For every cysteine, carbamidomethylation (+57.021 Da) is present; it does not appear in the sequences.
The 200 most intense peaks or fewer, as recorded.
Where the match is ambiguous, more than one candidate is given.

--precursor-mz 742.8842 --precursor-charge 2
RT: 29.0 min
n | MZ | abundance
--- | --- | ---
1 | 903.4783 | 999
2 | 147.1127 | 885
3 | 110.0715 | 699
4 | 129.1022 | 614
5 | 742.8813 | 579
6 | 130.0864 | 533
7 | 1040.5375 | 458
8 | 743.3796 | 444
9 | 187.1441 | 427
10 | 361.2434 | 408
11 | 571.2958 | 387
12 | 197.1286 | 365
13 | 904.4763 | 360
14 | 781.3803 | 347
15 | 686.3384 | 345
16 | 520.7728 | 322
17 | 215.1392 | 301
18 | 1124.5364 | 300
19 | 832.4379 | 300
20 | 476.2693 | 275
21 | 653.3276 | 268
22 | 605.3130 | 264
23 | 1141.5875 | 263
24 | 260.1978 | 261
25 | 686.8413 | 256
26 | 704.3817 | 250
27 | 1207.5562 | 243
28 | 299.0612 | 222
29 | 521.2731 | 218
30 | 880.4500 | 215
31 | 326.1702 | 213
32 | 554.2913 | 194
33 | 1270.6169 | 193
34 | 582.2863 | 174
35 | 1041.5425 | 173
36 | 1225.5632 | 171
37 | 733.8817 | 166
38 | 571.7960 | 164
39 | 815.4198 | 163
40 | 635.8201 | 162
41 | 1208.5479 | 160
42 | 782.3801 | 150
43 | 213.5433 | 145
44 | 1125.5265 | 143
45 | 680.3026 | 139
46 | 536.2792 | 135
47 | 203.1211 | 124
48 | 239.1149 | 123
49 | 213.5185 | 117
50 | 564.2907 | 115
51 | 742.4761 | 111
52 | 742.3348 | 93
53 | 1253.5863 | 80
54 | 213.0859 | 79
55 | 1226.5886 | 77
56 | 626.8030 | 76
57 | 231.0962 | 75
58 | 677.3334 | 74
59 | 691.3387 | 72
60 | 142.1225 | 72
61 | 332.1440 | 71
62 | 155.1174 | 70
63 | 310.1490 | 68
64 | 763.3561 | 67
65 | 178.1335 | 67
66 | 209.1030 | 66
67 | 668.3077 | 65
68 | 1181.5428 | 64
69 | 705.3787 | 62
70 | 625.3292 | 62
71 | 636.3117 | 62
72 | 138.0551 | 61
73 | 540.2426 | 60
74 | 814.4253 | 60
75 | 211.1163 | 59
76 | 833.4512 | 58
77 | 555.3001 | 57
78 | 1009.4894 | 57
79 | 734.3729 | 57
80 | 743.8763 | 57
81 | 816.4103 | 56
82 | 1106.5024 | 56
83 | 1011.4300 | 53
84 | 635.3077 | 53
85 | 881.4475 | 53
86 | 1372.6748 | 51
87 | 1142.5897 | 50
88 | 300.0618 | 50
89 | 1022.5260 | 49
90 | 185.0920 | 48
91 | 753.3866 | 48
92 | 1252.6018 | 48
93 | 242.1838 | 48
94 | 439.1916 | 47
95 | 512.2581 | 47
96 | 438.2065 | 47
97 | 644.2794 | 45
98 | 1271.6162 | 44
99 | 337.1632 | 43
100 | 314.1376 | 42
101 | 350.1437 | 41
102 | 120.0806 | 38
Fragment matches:
m/z 110.0715: Imm-H
m/z 129.1022: y(1)-H2O
m/z 130.0864: y(1)-NH3
m/z 147.1127: y(1)
m/z 187.1441: a(2)
m/z 197.1286: b(2)-H2O
m/z 209.1030: internal HA
m/z 213.0859: internal TE-H2O
m/z 215.1392: b(2)
m/z 231.0962: internal TE
m/z 239.1149: internal TH
m/z 242.1838: y(2)-H2O
m/z 260.1978: y(2)
m/z 310.1490: internal THA
m/z 326.1702: b(3)-H2O
m/z 332.1440: internal TET
m/z 337.1632: internal HAQ
m/z 361.2434: y(3)
m/z 438.2065: internal THAQ
m/z 439.1916: internal ETHA
m/z 476.2693: y(4)
m/z 512.2581: y(9)-NH3(2+)
m/z 520.7728: y(9)(2+)
m/z 521.2731: y(9)(2+) 13C
m/z 554.2913: a(5)
m/z 555.3001: a(5) 13C
m/z 571.2958: y(10)(2+)
m/z 571.7960: y(10)(2+) 13C
m/z 582.2863: b(5)
m/z 605.3130: y(5)
m/z 625.3292: a(6)
m/z 626.8030: y(11)-H2O(2+)
m/z 635.3077: b(6)-H2O
m/z 635.8201: y(11)(2+)
m/z 653.3276: b(6)
m/z 677.3334: y(12)-H2O(2+)
m/z 686.3384: y(12)(2+)
m/z 686.8413: y(12)(2+) 13C
m/z 704.3817: y(6)
m/z 705.3787: y(6) 13C
m/z 733.8817: precursor-H2O(2+)
m/z 734.3729: precursor-NH3(2+)
m/z 742.8813: precursor(2+)
m/z 743.3796: precursor(2+) 13C
m/z 743.8763: precursor(2+) 13C2
m/z 753.3866: a(7)
m/z 781.3803: b(7)
m/z 782.3801: b(7) 13C
m/z 814.4253: y(7)-H2O
m/z 815.4198: y(7)-NH3
m/z 832.4379: y(7)
m/z 880.4500: b(8)
m/z 881.4475: b(8) 13C
m/z 903.4783: y(8)
m/z 904.4763: y(8) 13C
m/z 1009.4894: b(9)
m/z 1022.5260: y(9)-H2O
m/z 1040.5375: y(9)
m/z 1041.5425: y(9) 13C
m/z 1106.5024: b(10)-H2O
m/z 1124.5364: b(10)
m/z 1141.5875: y(10)
m/z 1142.5897: y(10) 13C
m/z 1207.5562: b(11)-H2O
m/z 1225.5632: b(11)
m/z 1252.6018: y(11)-H2O
m/z 1253.5863: y(11)-NH3
m/z 1270.6169: y(11)
m/z 1271.6162: y(11) 13C
Match: ITETHAQVEDTLK (very high)
Mods: none; Chemical formula: C63H105N17O24; Explained intensity: 85%; Bond coverage: 12 of 12; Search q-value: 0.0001; Protein: Uncharacterized protein (DPMN_144284, A0A9D4GFB3); Location: 54-66; Protein's organism: Dreissena polymorpha

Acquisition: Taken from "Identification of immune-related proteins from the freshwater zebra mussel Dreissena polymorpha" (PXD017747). Organism of origin: Dreissena polymorpha. Cleaved with trypsin. The mass spectrometer was Q Exactive HF.